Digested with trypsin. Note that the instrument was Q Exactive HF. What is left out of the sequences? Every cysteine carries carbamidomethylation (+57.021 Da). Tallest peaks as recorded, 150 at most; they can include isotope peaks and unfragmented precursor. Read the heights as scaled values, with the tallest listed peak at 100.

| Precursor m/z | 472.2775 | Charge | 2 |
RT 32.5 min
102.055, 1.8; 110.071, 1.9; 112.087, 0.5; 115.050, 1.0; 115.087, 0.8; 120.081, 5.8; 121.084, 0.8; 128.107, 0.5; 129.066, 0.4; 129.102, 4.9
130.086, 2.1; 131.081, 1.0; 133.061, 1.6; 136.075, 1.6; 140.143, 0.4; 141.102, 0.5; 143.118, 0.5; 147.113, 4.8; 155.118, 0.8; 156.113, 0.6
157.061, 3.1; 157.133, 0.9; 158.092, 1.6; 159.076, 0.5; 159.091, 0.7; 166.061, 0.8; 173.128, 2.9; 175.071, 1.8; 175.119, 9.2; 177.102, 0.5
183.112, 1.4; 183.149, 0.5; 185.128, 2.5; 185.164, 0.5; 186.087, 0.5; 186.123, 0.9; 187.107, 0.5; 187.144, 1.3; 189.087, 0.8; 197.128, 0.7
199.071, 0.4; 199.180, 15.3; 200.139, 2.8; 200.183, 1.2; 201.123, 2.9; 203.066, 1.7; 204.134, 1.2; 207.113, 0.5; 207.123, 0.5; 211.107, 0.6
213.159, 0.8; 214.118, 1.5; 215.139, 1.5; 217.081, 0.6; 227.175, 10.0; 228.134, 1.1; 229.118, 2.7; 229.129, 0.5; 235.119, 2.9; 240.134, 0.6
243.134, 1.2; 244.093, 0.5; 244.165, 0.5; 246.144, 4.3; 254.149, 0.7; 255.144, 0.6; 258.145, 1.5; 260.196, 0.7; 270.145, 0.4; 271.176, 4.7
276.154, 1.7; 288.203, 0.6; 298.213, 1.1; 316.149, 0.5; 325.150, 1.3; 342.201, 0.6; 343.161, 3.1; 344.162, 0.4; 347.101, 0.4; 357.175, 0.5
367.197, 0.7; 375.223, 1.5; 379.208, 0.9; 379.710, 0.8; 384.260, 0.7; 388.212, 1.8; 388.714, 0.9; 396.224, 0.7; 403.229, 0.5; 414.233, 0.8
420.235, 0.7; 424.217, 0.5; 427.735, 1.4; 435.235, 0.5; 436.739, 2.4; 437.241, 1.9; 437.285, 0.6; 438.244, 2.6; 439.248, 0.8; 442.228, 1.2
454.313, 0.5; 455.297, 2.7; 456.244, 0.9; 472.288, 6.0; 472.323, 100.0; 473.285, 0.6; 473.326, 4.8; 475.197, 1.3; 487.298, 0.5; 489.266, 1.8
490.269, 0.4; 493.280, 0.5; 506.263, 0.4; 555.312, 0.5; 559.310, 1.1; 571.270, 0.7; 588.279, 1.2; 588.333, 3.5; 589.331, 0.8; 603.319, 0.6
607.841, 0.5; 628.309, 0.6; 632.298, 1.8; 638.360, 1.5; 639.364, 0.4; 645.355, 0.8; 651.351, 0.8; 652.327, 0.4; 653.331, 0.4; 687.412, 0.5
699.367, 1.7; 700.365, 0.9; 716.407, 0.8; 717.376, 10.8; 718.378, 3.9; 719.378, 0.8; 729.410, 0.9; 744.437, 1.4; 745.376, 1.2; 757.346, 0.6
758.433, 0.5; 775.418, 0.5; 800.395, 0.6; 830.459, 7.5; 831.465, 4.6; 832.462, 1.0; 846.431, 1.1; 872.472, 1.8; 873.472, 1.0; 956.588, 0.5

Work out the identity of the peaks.
147.113: y1 +K, 276.154: y2 +E, 375.223: y3 +V, 489.266: y4 +N, 588.333: y5 +V, 717.376: y6 +E, 830.459: y7 +L, 227.175: b2 +IL, 129.102: y1-18, 130.086: y1-17, 258.145: y2-18, 699.367: y6-18, 199.180: a2, 325.150: EVN-18 internal, 342.201: LEV internal, 343.161: EVN internal, 442.228: EVNV internal, 456.244: LEVN internal, 102.055: immonium E, 200.183: a2 M+1, 344.162: EVN internal M+1, 490.269: y4 M+1, 700.365: y6-18 M+1, 718.378: y6 M+1, 719.378: y6 M+2, 831.465: y7 M+1, 832.462: y7 M+2

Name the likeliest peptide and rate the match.
ILEVNVEK [0.99]

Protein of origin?
DnaJ homolog subfamily A member 2-like (LOC116301870, A0A6P8IJI2, Actinia tenebrosa), residues 214 to 221.